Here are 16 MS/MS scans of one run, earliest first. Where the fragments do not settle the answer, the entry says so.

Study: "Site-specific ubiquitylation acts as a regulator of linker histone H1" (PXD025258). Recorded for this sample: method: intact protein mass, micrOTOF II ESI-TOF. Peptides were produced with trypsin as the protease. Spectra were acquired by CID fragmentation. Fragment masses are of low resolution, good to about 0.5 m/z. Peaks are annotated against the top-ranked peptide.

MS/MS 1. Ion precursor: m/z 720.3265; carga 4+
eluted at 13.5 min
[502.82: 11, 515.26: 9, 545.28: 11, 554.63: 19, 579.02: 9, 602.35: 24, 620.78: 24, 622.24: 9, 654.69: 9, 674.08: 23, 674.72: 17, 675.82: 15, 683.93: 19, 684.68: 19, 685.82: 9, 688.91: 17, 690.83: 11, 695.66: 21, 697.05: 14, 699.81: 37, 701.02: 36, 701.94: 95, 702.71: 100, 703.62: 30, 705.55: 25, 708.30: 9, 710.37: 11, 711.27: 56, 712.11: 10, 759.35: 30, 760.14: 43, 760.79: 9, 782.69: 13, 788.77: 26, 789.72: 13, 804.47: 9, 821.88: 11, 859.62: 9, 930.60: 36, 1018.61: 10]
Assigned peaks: 515.26 is y4 | 602.35 is y5 +S | 1018.61 is y8 +C(+57.02)QQ | 930.60 is b17 2+ | 759.35 is b20 3+ +C(+57.02)QQ
Candidate sequences: {"LVAHFAEHHGDAM(+15.99)EVAQC(+57.02)QQSPNER isolated at M+1": 0.35, "something else": 0.65}

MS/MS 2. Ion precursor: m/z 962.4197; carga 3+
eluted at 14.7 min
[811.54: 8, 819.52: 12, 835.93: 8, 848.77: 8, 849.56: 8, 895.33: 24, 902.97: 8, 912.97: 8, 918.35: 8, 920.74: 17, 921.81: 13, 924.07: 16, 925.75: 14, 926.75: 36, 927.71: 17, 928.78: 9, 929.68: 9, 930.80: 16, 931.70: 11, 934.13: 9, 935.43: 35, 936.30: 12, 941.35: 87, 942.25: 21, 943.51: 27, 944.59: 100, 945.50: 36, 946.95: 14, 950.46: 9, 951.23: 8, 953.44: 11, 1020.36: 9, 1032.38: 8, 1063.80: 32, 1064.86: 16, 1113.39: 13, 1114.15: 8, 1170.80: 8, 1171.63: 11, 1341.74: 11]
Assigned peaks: 1020.36 is y17 2+ | 1063.80 is y18 2+ +S | 1113.39 is y19 2+ +V
Candidate sequences: {"SNDDLDVSESKGC(+57.02)M(+15.99)EEKPQEVQ(+0.98)TSR": 0.25, "SNDDLDVSESKGC(+57.02)M(+15.99)EEKPQ(+0.98)EVQTSR": 0.20, "something else": 0.55}
Same sequence; the site is what is uncertain.

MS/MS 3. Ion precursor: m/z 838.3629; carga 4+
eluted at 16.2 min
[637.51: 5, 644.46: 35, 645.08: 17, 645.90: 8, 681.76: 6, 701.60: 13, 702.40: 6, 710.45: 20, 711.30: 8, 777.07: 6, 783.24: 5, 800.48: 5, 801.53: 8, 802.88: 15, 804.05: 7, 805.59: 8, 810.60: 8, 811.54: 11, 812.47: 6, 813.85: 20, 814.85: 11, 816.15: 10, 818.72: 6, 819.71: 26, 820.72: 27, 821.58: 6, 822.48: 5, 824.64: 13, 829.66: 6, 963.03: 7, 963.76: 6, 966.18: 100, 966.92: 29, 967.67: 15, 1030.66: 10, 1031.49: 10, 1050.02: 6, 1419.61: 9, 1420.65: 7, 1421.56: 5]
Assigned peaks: 800.48 is y7 | 966.18 is y17 2+ | 644.46 is y17 3+ | 1030.66 is y18 2+ +E | 1050.02 is y27 3+ | 1419.61 is b12 | 710.45 is b12 2+ | 1420.65 is b12 isotope
Candidate sequences: {"MAEENKWTDNAEPTEDSSDYHVTTSQHAR isolated at M+1": 0.85, "something else": 0.15}
Mods: none
Theoretical neutral mass: 3348.4225 Da
Residues the ladder does not order: M1-A2, E3-A11, P13-V22, T23-R29

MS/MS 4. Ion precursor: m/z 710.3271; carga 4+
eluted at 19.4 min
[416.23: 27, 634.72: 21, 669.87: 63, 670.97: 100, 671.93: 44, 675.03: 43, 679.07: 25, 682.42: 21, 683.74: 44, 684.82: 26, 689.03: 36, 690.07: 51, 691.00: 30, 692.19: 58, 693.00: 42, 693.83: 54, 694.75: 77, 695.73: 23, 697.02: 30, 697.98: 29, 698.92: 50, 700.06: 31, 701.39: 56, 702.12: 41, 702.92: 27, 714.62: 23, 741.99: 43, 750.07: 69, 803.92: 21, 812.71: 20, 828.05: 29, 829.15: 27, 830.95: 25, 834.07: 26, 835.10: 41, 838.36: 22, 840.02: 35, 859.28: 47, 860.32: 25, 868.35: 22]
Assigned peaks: 416.23 is y4 | 868.35 is y9 | 741.99 is y16 2+ | 828.05 is y18 2+ +TA | 679.07 is b15 2+ | 750.07 is b17 2+ +AA | 834.07 is b19-H2O 2+ | 714.62 is b16 2+ or y7
Candidate sequences: {"EAAAAGGEQEAQATAAAGEGDNGPGLQGPSR": 0.60, "something else": 0.40}

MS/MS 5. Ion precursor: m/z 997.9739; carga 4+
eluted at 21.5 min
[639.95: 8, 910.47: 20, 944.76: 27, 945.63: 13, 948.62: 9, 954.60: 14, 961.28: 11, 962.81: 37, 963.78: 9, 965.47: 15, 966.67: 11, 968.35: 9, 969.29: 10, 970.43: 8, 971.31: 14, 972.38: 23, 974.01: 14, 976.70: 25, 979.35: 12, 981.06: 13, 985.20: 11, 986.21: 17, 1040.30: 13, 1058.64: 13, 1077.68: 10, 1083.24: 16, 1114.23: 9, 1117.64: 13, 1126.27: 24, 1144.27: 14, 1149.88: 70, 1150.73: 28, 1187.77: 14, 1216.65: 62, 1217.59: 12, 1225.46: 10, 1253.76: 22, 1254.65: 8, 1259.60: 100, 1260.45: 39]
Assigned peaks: 954.60 is y8 | 1187.77 is y31 3+ or b10-H2O
Candidate sequences: {"QIWFDTSVIDMSNSEFASTLEYLQNNVKYSNTSR isolated at M+1": 0.55, "something else": 0.45}

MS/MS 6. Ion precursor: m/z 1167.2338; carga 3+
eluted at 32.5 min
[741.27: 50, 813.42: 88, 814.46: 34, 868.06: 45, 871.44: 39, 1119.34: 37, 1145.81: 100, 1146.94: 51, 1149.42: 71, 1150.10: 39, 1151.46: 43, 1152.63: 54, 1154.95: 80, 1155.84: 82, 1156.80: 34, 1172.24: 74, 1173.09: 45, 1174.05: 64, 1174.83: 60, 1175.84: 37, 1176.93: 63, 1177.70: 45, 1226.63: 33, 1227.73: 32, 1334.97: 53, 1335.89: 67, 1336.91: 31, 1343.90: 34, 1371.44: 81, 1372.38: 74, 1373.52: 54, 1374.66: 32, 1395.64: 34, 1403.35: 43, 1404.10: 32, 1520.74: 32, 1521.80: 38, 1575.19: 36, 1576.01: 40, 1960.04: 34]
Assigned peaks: 813.42 is y6 | 1226.63 is y10 | 1520.74 is y12 +FF | 1174.05 is y19 2+ | 1395.64 is b13-H2O | 814.46 is y6 isotope
Candidate sequences: {"CPRCPADEPLAIM(+15.99)KPEIVFFGENLPEQFHR": 0.60, "something else": 0.40}

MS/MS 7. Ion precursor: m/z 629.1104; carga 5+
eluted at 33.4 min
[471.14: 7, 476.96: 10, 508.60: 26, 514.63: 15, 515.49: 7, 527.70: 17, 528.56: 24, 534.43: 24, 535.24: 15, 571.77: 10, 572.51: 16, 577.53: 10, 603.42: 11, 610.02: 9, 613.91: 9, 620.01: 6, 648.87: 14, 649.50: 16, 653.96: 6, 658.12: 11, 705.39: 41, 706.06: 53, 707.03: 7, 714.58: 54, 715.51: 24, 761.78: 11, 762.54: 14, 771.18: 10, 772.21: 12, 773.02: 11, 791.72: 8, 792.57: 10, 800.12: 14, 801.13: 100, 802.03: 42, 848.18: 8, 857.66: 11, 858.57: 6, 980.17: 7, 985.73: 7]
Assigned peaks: 471.14 is y7 2+ | 577.53 is y9 2+ +VI | 801.13 is y13 2+ | 534.43 is y13 3+ | 857.66 is y14 2+ +L | 658.12 is b11 2+ | 771.18 is b13 2+ +LL | 714.58 is b12 2+ or y5
Candidate sequences: {"EPLPHLHFDVELLGDC(+57.02)DVIINELC(+57.02)HR isolated at M+1": 0.25, "EPLPHLHFDVELLGDC(+57.02)DVIIN(+0.98)ELC(+57.02)HR": 0.20, "something else": 0.55}
Either deamidation, or the instrument picked a heavier isotope.

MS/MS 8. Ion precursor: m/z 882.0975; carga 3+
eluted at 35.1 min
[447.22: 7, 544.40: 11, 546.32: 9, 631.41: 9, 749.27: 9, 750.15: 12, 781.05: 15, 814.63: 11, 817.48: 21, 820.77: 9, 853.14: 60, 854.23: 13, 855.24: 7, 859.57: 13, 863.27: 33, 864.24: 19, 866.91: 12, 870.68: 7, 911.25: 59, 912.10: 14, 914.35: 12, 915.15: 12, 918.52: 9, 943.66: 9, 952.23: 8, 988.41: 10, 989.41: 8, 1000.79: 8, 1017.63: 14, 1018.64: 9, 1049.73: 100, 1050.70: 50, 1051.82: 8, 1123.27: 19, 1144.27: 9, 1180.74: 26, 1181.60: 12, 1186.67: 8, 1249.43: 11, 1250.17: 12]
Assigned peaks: 781.05 is y12 2+ | 943.66 is y15 2+ +LPD | 1000.79 is y16 2+ +D | 1049.73 is y17 2+ +P | 1123.27 is y18 2+ +F | 749.27 is y18 3+ | 820.77 is y20 3+ +VD | 546.32 is b5 | 1249.43 is b21 2+ | 1180.74 is y19 2+ or b11
Candidate sequences: {"LAVDFPDLPDPQAM(+15.99)FDIEYFRK isolated at M+1": 0.90}
Mods: oxidation on M14
Theoretical neutral mass: 2642.2727 Da
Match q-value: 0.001
Residues the ladder does not order: L1-A2, V3-D4, L8-D10, P11-R21

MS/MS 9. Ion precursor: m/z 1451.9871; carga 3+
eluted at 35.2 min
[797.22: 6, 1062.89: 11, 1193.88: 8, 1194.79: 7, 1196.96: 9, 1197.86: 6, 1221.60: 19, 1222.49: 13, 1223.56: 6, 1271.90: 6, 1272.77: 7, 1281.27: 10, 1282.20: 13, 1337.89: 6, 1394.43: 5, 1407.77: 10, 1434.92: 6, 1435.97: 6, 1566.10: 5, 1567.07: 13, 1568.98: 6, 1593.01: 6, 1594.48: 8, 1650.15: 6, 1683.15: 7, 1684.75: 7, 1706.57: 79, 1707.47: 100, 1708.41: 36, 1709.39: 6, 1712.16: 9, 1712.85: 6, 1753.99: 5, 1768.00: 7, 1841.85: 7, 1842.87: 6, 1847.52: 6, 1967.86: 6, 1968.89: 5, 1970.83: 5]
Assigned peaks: 1221.60 is y11 | 1568.98 is y14 +YAI | 1193.88 is y21 2+ | 1394.43 is y24 2+ +LMR | 1566.10 is y27 2+ +NDD | 1712.16 is y29 2+ +YE | 1967.86 is b17 | 1567.07 is b27 2+ | 1222.49 is y11 isotope | 1968.89 is b17 isotope
Candidate sequences: {"VSIDTSSLQYENDDLMRPDFNN(+0.98)DDYAIAC(+57.02)C(+57.02)VSPMIVGK": 0.30, "VSIDTSSLQYENDDLMRPDFN(+0.98)NDDYAIAC(+57.02)C(+57.02)VSPMIVGK": 0.30, "VSIDTSSLQYENDDLMRPDFNNDDYAIAC(+57.02)C(+57.02)VSPMIVGK isolated at M+1": 0.10, "VSIDTSSLQYEN(+0.98)DDLMRPDFNNDDYAIAC(+57.02)C(+57.02)VSPMIVGK": 0.10, "something else": 0.20}

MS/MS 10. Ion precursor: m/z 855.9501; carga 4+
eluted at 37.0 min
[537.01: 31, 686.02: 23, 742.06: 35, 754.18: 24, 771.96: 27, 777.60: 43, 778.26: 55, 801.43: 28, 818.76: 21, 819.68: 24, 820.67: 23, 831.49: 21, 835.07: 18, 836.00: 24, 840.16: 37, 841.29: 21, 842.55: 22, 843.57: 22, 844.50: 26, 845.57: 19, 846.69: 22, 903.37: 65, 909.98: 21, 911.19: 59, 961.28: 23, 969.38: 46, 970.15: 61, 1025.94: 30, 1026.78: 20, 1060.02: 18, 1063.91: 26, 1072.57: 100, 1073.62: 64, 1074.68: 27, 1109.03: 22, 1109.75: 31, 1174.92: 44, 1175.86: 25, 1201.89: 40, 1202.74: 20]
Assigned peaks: 1072.57 is y9 | 537.01 is y9 2+ | 742.06 is y13 2+ | 1025.94 is y19 2+ | 686.02 is b13 2+ | 969.38 is b19 2+ | 1174.92 is b23 2+ | 840.16 is b17-H2O 2+ | 1073.62 is y9 isotope
Candidate sequences: {"GAMPFRPLLESGNPGTAQIPVTLPTWDEVIGR isolated at M+1": 0.55, "something else": 0.45}

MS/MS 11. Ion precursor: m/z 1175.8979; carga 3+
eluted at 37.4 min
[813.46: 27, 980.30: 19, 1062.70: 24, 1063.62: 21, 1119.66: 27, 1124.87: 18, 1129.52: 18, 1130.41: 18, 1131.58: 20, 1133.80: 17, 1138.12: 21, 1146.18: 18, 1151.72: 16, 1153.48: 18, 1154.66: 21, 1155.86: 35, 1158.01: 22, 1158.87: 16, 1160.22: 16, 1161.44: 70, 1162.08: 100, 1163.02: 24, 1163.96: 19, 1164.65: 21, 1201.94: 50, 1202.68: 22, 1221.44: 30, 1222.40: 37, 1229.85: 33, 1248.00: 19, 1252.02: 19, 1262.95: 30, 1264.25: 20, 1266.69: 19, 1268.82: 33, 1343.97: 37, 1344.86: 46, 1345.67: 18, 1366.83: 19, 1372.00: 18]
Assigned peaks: -
Candidate sequences: {"VGDFGFSTVSKKGEM(+15.99)LNTFC(+57.02)GSPPYAAPELFR": 0.30, "something else": 0.70}

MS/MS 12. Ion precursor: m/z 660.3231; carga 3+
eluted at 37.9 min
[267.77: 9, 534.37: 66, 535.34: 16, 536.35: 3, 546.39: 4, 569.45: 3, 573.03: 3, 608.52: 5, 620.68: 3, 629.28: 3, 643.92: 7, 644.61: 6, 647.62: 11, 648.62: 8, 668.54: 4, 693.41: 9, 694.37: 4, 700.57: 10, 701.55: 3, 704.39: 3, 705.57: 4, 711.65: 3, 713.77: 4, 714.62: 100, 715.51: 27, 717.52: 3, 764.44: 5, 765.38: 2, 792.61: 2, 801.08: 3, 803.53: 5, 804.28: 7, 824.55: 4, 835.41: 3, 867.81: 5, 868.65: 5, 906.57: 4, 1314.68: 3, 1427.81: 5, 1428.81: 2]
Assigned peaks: 546.39 is y5 | 693.41 is y6 +F | 764.44 is y7 +A | 835.41 is y8 +A | 906.57 is y9 +A | 804.28 is y15 2+ | 573.03 is b10 2+ | 643.92 is b12 2+ +AA | 717.52 is b13 2+ +F | 867.81 is b16 2+ +NDA | 694.37 is y6 isotope | 765.38 is y7 isotope
Candidate sequences: {"DKEMLEDLVAAAFNDAAR": 0.90}
Mods: none
Theoretical neutral mass: 1977.9466 Da
Mass error: +0.4 ppm
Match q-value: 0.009
Residues the ladder does not order: D1-E3, M4-V9, N14-A16, A17-R18

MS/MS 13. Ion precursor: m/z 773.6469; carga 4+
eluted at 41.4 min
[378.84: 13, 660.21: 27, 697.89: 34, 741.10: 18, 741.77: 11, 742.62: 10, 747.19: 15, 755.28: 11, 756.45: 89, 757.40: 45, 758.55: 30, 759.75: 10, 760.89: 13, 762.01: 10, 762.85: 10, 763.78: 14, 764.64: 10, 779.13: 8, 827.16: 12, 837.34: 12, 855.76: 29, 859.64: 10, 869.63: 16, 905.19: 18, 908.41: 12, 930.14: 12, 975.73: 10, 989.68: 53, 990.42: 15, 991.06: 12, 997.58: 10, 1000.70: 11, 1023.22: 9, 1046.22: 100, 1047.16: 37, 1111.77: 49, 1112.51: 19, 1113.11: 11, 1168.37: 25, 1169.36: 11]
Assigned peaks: 756.45 is y6 | 378.84 is y6 2+ | 869.63 is y7 +L | 1000.70 is y8 +M | 989.68 is b18 2+ | 660.21 is b18 3+ | 1046.22 is b19 2+ +L | 697.89 is b19 3+ | 1111.77 is b20 2+ +M | 1168.37 is b21 2+ +L | 930.14 is b25 3+ | 757.40 is y6 isotope
Candidate sequences: {"DASHYQQGQGTQLLHEIALMLPELLER isolated at M+1": 0.55, "something else": 0.45}

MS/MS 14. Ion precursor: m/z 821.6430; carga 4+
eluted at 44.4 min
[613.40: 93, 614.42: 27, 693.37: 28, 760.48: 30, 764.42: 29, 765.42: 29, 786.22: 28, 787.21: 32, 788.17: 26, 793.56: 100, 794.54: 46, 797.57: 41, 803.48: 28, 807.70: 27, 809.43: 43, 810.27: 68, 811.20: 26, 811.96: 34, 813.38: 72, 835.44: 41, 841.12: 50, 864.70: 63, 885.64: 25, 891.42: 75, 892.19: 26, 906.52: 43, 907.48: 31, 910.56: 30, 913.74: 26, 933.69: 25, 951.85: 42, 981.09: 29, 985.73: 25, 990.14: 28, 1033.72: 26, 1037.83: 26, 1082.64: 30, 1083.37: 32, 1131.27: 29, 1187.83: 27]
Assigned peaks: 693.37 is y6 | 764.42 is y7 +A | 835.44 is y8 +A | 906.52 is y9 +A | 1187.83 is y21 2+ | 891.42 is y24 3+ +PSL | 613.40 is b5 | 797.57 is b7 +PS | 910.56 is b8 +L | 1083.37 is b18 2+ | 760.48 is b19 3+ +L | 793.56 is b20 3+ +V | 841.12 is b22 3+ +AA | 864.70 is b23 3+ +A | 913.74 is b24 3+ +F | 990.14 is b26 3+ +ND | 951.85 is y17 2+ or b25 3+ | 1131.27 is y20 2+ or b19-H2O 2+ | 614.42 is b5 isotope | 907.48 is y9 isotope
Candidate sequences: {"RVEIDPSLLEDDKEMLEDLVAAAFNDAAR and a calcium ion in place of two protons (+37.947 Da), position not fixed by the fragments": 0.90}

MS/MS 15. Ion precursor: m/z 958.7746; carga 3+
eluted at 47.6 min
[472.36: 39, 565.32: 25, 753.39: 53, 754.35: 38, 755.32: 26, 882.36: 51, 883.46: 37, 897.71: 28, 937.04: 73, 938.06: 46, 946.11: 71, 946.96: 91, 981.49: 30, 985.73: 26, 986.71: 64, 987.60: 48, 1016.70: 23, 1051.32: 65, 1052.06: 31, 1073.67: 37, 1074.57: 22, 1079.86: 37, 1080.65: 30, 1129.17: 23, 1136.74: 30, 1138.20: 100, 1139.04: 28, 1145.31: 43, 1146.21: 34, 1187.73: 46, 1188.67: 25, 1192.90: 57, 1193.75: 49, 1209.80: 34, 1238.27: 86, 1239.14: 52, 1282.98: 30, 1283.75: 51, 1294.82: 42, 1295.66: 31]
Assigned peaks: -
Candidate sequences: unidentified

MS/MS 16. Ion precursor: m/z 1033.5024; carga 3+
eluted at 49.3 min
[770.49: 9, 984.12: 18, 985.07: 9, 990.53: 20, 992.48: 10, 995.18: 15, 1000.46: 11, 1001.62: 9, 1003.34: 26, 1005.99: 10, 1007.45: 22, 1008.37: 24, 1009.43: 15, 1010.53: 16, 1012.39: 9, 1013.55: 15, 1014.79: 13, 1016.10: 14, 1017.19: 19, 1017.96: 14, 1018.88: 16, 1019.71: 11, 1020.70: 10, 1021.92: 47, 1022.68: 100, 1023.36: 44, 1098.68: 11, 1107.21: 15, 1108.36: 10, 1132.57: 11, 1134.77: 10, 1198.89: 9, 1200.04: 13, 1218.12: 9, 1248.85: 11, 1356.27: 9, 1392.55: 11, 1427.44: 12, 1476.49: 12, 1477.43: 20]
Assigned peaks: 1132.57 is y10 | 1200.04 is y22 2+ | 1476.49 is b27 2+ | 1013.55 is y9-H2O | 1007.45 is b10-H2O
Candidate sequences: {"YGYDISGPATNAQEAIQWTYFGYLAAVK isolated at M+1": 0.35, "YGYDISGPATN(+0.98)AQEAIQWTYFGYLAAVK": 0.10, "YGYDISGPATNAQ(+0.98)EAIQWTYFGYLAAVK": 0.05, "something else": 0.50}